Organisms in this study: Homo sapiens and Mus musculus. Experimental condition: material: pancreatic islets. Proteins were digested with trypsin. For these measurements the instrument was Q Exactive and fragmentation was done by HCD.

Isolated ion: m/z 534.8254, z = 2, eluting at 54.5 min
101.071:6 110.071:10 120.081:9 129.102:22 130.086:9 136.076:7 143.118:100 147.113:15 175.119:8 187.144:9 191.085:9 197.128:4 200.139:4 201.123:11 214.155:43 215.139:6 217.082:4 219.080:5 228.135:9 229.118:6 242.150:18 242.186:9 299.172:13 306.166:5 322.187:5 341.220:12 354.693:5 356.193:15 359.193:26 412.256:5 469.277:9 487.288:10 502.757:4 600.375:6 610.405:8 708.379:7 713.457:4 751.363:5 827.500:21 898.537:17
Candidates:
- (cam)-IANLLKPDK (confidence 85%)
- something else (confidence 15%)
Explained intensity: 74%
Bonds covered: 7 of 8
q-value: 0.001
Measured neutral mass: 1067.636 Da
Order not shown by the fragments: P7-D8
Assigned peaks:
m/z 129.10: y1-H2O
m/z 130.09: y1-NH3
m/z 143.12: a1
m/z 147.11: y1
m/z 200.14: int(NL-CO)
m/z 214.16: a2
m/z 228.14: int(NL)
m/z 242.15: b2
m/z 242.19: int(LK)
m/z 299.17: int(ANL)
m/z 341.22: int(NLL)
m/z 356.19: b3
m/z 359.19: y3
m/z 412.26: int(ANLL)
m/z 469.28: b4
m/z 487.29: y4
m/z 600.38: y5
m/z 713.46: y6
m/z 827.50: y7
m/z 898.54: y8